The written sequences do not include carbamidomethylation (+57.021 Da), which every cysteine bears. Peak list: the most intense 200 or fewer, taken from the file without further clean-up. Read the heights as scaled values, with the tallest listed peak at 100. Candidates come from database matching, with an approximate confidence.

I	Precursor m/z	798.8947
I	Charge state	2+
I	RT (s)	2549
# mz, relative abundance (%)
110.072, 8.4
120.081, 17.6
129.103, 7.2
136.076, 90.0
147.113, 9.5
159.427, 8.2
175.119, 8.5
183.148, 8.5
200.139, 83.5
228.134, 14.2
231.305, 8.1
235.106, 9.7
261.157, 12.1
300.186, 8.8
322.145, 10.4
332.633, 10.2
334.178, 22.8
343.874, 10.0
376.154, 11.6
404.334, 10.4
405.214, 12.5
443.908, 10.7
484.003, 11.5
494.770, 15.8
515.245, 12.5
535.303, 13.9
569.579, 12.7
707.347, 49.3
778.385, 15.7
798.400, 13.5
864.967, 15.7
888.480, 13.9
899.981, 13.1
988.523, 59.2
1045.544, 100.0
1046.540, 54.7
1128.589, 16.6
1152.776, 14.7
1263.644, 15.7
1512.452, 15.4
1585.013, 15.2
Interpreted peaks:
- y1 +R, 175.119
- y4 +NFV, 535.303
- y6 +GD, 707.347
- y7 +A, 778.385
- y9 +PL, 988.523
- y9++, 494.770
- y10 +G, 1045.544
- b3 +GLY, 334.178
- b4 +A, 405.214
- y11-CH4SO, 1128.589
- internal YA, 235.106
- imm F, 120.081
- imm Y, 136.076
- y10 isotope, 1046.540
Best match: GLYAM[+15.9949]GPLAGDNFVR
Assignment confidence: 99%
Modifications: oxidation on M5
Error: -1.1 ppm
Share of listed intensity explained: 56%
Bonds covered: 8 of 14
Protein's organism: Homo sapiens
Observed mass: 1595.775 Da

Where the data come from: Sample organism: Homo sapiens. Method used for fragmentation: HCD.